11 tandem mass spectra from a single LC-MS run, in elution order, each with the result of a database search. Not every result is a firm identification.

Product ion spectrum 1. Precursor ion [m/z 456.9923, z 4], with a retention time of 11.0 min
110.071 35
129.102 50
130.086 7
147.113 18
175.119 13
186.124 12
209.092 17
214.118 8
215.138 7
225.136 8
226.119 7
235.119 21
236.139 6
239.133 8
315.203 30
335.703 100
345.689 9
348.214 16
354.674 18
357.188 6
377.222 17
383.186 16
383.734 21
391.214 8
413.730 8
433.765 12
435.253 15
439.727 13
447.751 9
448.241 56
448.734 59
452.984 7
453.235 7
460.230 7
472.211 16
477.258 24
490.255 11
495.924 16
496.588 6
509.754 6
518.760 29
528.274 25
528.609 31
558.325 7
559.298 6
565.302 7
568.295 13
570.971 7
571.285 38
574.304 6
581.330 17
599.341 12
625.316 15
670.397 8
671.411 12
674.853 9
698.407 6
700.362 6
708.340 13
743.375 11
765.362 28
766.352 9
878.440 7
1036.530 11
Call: NKPHVNVGTIGHVDH(ox)GK
Match confidence: 0.75
Alternative assignments: another sequence or form (prob. 0.25)
Labelled peaks: 110.07: imm(H) | 129.10: y1-18 | 130.09: y1-17 | 147.11: y1 | 186.12: y2-18 | 214.12: internal VN | 215.14: internal TI | 225.14: b2-18 | 226.12: b2-17 | 235.12: internal PH | 239.13: b4^2 | 345.69: b6^2 | 354.67: y6^2 | 357.19: y3 | 383.19: y7^2 | 439.73: y8^2 | 460.23: b4-17 | 472.21: y4 | 477.26: b4 | 490.26: y9^2 | 495.92: y14^3 | 509.75: y10-18^2 | 518.76: y10^2 | 528.27: y15^3 | 528.61: y15^3 13C | 568.30: y11^2 | 570.97: y16^3 | 571.29: y5 | 625.32: y12^2 | 674.85: y13^2 | 708.34: y6 | 743.38: y14^2 | 765.36: y7 | 878.44: y8 | 1036.53: y10

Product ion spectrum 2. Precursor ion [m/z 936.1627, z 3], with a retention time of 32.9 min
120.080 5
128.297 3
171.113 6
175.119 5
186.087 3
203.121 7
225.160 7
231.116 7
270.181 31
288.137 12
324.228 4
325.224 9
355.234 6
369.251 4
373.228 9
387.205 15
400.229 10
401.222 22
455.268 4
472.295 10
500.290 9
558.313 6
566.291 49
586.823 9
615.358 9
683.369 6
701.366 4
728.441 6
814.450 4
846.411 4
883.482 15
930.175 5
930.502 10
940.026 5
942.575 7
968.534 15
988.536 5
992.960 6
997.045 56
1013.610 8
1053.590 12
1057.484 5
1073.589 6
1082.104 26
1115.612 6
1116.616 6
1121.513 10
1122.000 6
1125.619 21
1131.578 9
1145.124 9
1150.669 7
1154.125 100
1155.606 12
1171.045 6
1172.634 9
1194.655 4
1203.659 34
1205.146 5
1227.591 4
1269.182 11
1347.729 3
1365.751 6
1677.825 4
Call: NASFQ(deam)IEKGEIVGFLGPNGAGKTTTLR
Match confidence: 0.35
Alternative assignments: NASFQIEKGEIVGFLGPNGAGKTTTLR selected as M+1 (prob. 0.15); N(deam)ASFQIEKGEIVGFLGPNGAGKTTTLR (prob. 0.10); another sequence or form (prob. 0.40)
Labelled peaks, assuming the first: 120.08: imm(F) | 175.12: y1 | 186.09: b2 | 558.31: y11^2 | 586.82: y12^2 | 1115.61: y11 | 1116.62: y11 13C | 1155.61: y12-17 | 1172.63: y12

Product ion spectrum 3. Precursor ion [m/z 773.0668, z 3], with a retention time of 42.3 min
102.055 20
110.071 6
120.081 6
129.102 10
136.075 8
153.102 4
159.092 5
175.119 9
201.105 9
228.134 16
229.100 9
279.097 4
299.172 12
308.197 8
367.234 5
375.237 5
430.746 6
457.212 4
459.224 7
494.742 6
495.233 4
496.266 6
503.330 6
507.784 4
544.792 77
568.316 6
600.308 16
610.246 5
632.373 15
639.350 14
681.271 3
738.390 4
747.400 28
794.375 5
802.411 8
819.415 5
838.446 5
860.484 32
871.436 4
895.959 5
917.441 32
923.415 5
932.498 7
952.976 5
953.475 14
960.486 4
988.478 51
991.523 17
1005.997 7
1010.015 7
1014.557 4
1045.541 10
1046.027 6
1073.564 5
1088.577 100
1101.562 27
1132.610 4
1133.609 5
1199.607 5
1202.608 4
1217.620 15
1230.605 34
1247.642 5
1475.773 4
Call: LNALDDSIN(deam)LDSILQEQMKR
Match confidence: 0.95
Alternative assignments: n/a
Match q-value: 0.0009 | Taxon: Akkermansia muciniphila
Labelled peaks: 102.06: imm(E) | 175.12: y1 | 228.13: b2 | 299.17: b3 | 738.39: y12^2 | 819.42: y6 | 838.45: y14^2 | 895.96: y15^2 | 932.50: y7 | 953.48: y16^2 | 1010.02: y17^2 | 1045.54: y18^2 | 1132.61: y9 | 1133.61: y9 13C | 1230.61: y10-17 | 1247.64: y10 | 1475.77: y12

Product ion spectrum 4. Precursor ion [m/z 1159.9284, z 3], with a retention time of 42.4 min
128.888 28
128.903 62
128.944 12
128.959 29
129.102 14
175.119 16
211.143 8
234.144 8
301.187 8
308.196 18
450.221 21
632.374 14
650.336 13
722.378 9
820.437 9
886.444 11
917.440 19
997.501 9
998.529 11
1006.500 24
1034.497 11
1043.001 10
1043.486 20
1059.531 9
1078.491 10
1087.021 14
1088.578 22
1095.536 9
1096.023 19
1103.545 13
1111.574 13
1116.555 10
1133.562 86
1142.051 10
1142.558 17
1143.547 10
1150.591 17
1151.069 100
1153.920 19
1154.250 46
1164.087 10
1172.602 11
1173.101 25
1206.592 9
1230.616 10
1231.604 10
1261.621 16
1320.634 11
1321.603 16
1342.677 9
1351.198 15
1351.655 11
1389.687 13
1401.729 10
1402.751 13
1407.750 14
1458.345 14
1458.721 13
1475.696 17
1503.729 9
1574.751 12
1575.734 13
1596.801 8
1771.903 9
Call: EGVNYTINLEKVDKWLAN(deam)GAQPSETVNSMIR
Match confidence: 0.50
Alternative assignments: EGVNYTIN(deam)LEKVDKWLANGAQPSETVNSMIR (prob. 0.30); another sequence or form (prob. 0.20)
Taxon: Akkermansia muciniphila
Labelled peaks, assuming the first: 175.12: y1 | 820.44: y7 | 886.44: b15-18^2 | 1059.53: y19^2 | 1116.56: y10-17 | 1133.56: b10 | 1153.92: prec-18^3 | 1154.25: prec-17^3 | 1164.09: b21-18^2 | 1173.10: b21^2 | 1261.62: b11 | 1320.63: b24-18^2 | 1342.68: b12-18 | 1351.20: y24^2 | 1389.69: y13 | 1407.75: y25^2 | 1458.72: b13-17 | 1575.73: y15 | 1596.80: y28^2 | 1771.90: b15-18

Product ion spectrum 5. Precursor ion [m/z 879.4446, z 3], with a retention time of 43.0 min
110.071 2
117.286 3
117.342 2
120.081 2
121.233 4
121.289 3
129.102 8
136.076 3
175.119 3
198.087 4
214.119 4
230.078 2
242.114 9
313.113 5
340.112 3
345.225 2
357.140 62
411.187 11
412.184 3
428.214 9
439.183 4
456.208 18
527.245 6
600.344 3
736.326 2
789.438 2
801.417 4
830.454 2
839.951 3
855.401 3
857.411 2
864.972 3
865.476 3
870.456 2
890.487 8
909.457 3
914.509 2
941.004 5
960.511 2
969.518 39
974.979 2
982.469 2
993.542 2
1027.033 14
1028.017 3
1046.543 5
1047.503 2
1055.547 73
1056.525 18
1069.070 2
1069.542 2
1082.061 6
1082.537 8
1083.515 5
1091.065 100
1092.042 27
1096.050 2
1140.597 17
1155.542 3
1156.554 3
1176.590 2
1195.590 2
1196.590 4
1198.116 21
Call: (+26)-TNDVAGDGTTTATVLAESIYREGLR
Match confidence: 0.85
Alternative assignments: another sequence or form (prob. 0.15)
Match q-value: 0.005 | Taxon: Akkermansia muciniphila
Labelled peaks: 136.08: imm(Y) | 175.12: y1 | 214.12: a2 | 230.08: internal ND | 242.11: b2 | 340.11: b3-17 | 345.23: y3 | 357.14: b3 | 428.21: a4 | 439.18: b4-17 | 456.21: b4 | 527.25: b5 | 789.44: y14^2 | 839.95: y15^2 | 890.49: y16^2 | 941.00: y17^2 | 960.51: y18-18^2 | 969.52: y18^2 | 993.54: y8 | 1027.03: y19^2 | 1046.54: y20-18^2 | 1055.55: y20^2 | 1082.06: y21-18^2 | 1082.54: y21-17^2 | 1091.07: y21^2 | 1140.60: y22^2 | 1176.59: y10-17 | 1198.12: y23^2

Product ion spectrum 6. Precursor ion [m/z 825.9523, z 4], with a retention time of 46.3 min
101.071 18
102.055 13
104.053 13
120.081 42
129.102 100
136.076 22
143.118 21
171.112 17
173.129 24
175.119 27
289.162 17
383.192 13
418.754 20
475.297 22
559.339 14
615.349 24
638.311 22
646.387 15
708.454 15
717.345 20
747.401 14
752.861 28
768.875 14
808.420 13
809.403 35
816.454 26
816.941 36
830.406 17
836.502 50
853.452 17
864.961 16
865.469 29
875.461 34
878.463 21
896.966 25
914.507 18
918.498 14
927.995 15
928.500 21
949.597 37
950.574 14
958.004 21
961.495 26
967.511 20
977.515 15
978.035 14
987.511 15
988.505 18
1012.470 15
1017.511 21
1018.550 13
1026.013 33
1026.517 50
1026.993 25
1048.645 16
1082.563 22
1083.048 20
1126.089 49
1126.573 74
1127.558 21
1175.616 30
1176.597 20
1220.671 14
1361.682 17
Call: LRPIVEQIVSIEESWNGKGQEFLLEKTR selected as M+2
Match confidence: 0.90
Alternative assignments: n/a
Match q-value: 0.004 | Taxon: Akkermansia muciniphila
Labelled peaks: 101.07: imm(Q) | 102.06: imm(E) | 120.08: imm(F) | 175.12: y1 | 418.75: b7^2 | 475.30: b8^2 | 559.34: b10-18^2 | 646.39: y5 | 708.45: b6 | 836.50: b7 | 853.45: y14^2 | 896.97: y15^2 | 949.60: b8 | 961.50: y16^2 | 967.51: b17-17^2 | 1017.51: y17-17^2 | 1018.55: y8-17 | 1026.01: y17^2 | 1026.52: y17^2 13C | 1048.65: b9 | 1082.56: y18^2 | 1126.09: y19^2 | 1175.62: y20^2 | 1220.67: y10

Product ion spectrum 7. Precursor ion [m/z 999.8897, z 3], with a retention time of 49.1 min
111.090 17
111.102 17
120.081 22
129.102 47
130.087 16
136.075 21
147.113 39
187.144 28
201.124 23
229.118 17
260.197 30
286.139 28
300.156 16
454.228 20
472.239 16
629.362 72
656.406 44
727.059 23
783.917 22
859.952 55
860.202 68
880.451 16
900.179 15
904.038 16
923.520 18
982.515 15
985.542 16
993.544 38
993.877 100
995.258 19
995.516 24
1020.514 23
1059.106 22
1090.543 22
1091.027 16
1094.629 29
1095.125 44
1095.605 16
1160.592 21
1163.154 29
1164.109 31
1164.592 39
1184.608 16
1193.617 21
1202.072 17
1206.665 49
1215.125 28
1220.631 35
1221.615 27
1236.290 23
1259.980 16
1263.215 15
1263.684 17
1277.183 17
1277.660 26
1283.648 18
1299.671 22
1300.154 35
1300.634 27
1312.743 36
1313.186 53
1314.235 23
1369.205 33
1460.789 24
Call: EVAATISHAFYPVALDQRDELLLALLK selected as M+1
Match confidence: 0.99
Alternative assignments: n/a
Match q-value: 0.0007 | Taxon: Akkermansia muciniphila
Labelled peaks: 120.08: imm(F) | 129.10: y1-18 | 130.09: y1-17 | 136.08: imm(Y) | 147.11: y1 | 187.14: y3^2 | 201.12: a2 | 229.12: b2 | 260.20: y2 | 300.16: b3 | 454.23: b5-18 | 472.24: b5 | 656.41: y11^2 | 880.45: b9 | 904.04: y16^2 | 923.52: y25^3 | 993.54: prec-18^3 | 993.88: prec-17^3 | 1059.11: y18^2 | 1094.63: y19^2 | 1095.13: y19^2 13C | 1163.15: y20^2 | 1206.67: y21^2 | 1220.63: b22^2 | 1263.22: y22^2 | 1277.18: b23^2

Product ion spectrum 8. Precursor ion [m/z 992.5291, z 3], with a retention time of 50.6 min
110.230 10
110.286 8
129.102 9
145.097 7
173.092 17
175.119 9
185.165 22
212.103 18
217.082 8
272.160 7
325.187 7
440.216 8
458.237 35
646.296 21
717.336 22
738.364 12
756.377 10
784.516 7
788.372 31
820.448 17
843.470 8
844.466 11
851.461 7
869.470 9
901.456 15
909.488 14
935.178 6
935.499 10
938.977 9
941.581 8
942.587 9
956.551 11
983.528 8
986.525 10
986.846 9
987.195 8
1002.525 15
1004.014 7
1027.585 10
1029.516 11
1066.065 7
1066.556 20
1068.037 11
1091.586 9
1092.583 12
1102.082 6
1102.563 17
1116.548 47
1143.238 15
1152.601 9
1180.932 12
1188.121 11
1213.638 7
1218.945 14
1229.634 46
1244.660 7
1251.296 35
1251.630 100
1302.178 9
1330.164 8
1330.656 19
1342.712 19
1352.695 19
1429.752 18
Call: TAVTDIEMFRKLLDEGQ(deam)AGDNVGLLLR
Match confidence: 0.75
Alternative assignments: another sequence or form (prob. 0.25)
Labelled peaks: 145.10: a2 | 173.09: b2 | 175.12: y1 | 272.16: b3 | 784.52: y7 | 901.46: b16-18^2 | 956.55: y9 | 986.53: prec-18^3 | 986.85: prec-17^3 | 1027.59: y10 | 1188.12: y21^2 | 1213.64: y12 | 1244.66: y22^2 | 1302.18: y23^2 | 1342.71: y13 | 1352.70: y24^2

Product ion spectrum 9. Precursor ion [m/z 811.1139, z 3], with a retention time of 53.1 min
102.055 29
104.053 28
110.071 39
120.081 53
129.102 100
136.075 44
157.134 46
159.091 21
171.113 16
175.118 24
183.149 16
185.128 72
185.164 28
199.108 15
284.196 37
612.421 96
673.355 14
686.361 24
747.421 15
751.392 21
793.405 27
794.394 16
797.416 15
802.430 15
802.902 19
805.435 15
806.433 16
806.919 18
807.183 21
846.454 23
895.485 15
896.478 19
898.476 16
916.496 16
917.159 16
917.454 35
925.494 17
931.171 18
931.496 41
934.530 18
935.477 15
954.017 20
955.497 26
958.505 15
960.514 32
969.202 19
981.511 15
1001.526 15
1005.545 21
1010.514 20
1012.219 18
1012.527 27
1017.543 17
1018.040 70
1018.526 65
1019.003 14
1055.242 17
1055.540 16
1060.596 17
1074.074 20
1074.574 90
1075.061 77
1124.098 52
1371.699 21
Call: no reliable match

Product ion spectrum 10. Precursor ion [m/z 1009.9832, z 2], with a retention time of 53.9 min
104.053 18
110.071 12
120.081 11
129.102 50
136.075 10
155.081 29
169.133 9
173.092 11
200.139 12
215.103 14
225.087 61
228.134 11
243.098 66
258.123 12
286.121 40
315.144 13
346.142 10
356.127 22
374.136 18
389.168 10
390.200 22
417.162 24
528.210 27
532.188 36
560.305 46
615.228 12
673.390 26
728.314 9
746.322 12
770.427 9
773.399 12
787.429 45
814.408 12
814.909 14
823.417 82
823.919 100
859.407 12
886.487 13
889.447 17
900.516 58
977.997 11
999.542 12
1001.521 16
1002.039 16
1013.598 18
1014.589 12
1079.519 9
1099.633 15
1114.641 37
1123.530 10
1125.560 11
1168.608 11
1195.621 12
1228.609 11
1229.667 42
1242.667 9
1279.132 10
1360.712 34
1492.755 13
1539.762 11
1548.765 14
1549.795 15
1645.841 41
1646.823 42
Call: (+26)-ESMPGMMDTILNLGLNEK
Match confidence: 0.85
Alternative assignments: another sequence or form (prob. 0.15)
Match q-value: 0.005 | Taxon: Akkermansia muciniphila
Labelled peaks: 104.05: imm(M) | 129.10: y1-18 | 155.08: internal PG | 200.14: internal LN-28 | 215.10: a2 | 225.09: b2-18 | 228.13: internal LN | 243.10: b2 | 286.12: internal MPG | 346.14: a3 | 356.13: b3-18 | 374.14: b3 | 390.20: y3 | 417.16: internal MPGM | 528.21: b5 | 532.19: internal PGMMD | 560.31: y5 | 673.39: y6 | 787.43: y7 | 814.41: y15-18^2 | 814.91: y15-17^2 | 823.42: y15^2 | 823.92: y15^2 13C | 900.52: y8 | 1013.60: y9 | 1114.64: y10 | 1229.67: y11 | 1360.71: y12 | 1548.77: y14 | 1645.84: y15

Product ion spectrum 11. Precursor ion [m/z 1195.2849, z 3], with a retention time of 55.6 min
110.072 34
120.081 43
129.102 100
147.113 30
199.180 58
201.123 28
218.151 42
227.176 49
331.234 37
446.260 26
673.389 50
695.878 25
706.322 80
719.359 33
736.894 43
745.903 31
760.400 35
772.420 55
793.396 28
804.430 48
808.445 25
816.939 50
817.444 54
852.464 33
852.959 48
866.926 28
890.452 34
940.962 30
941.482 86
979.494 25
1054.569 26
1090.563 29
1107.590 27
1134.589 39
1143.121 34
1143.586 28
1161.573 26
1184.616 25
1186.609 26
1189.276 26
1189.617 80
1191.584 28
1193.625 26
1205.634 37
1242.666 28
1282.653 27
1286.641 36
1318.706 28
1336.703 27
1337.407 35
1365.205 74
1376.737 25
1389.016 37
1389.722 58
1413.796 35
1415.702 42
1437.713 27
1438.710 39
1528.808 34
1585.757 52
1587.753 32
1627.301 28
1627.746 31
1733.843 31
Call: IIAETGAGQHGVALATAAAFFGLECEIHMGAVDIAK selected as M+1
Match confidence: 0.90
Alternative assignments: n/a
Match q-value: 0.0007 | Taxon: Akkermansia muciniphila
Labelled peaks: 110.07: imm(H) | 120.08: imm(F) | 129.10: y1-18 | 147.11: y1 | 199.18: a2 | 201.12: y2-17 | 218.15: y2 | 227.18: b2 | 331.23: y3 | 446.26: y4 | 673.39: y7 | 736.89: b16-18^2 | 745.90: b16^2 | 772.42: b17-18^2 | 793.40: y15^2 | 804.43: y8 | 816.94: b18^2 | 817.44: b18^2 13C | 852.46: b19^2 | 852.96: b19^2 13C | 866.93: y16^2 | 941.48: y9 | 1054.57: y10 | 1134.59: b12 | 1189.28: prec-17^3 | 1189.62: y23^2 | 1191.58: b25-18^2 | 1205.63: b13 | 1286.64: y12 | 1318.71: b14 | 1389.72: b15 | 1585.76: y15

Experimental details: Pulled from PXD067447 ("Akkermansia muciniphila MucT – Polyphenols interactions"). Organism of origin: Akkermansia muciniphila ATCC BAA-835. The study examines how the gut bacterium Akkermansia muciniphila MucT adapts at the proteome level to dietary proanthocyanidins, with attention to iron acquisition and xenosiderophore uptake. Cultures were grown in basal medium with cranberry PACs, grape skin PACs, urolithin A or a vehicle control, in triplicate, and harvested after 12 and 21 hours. Sample conditions: strain: MucT (ATCC BAA-835); material: cells; medium: basal medium; treatment: vehicle control; time: 21 h. Enzymatic digestion was performed using trypsin. Fragment spectra were generated by HCD and measured on Orbitrap Exploris 480.